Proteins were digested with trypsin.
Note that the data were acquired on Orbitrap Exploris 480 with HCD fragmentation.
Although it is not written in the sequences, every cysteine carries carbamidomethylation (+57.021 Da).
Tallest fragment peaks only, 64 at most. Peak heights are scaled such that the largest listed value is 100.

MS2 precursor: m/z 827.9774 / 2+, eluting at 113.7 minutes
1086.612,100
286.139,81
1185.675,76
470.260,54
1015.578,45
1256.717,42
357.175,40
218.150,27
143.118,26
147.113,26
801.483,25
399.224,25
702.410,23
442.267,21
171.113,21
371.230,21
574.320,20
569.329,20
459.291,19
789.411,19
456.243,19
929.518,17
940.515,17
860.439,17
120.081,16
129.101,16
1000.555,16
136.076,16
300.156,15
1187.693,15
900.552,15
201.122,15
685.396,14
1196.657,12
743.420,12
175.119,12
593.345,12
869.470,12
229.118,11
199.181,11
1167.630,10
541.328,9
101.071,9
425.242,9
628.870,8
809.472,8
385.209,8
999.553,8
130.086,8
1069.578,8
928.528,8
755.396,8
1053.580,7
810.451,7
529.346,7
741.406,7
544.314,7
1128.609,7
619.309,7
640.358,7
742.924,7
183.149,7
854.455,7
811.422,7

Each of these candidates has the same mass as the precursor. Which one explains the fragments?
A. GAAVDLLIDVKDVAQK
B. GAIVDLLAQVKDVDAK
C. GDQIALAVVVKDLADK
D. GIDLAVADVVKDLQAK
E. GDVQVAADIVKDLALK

Answer: D (GIDLAVADVVKDLQAK).

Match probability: 90%
Ion assignments:
- 1086.612: y(10)
- 286.139: b(3)
- 1185.675: y(11)
- 470.260: b(5)
- 1015.578: y(9)
- 1256.717: y(12)
- 357.175: int. DLQ
- 218.150: y(2)
- 143.118: a(2)
- 147.113: y(1)
- 801.483: y(7)
- 399.224: b(4)
- 702.410: y(6)
- 442.267: y(4)-NH3
- 171.113: b(2)
- 371.230: a(4)
- 574.320: y(5)
- 569.329: b(6)
- 459.291: y(4)
- 129.101: y(1)-H2O
- 300.156: int. DLA
- 900.552: y(8)
- 201.122: y(2)-NH3
- 1196.657: b(12)
- 743.420: y(14)++ isotope
- 593.345: y(11)++
- 229.118: int. ID
- 101.071: Q immonium
- 628.870: y(12)++
- 385.209: int. VADV
- 130.086: y(1)-NH3
- 1069.578: y(10)-NH3
- 755.396: b(8)
- 640.358: b(7)
- 742.924: y(14)++
- 854.455: b(9)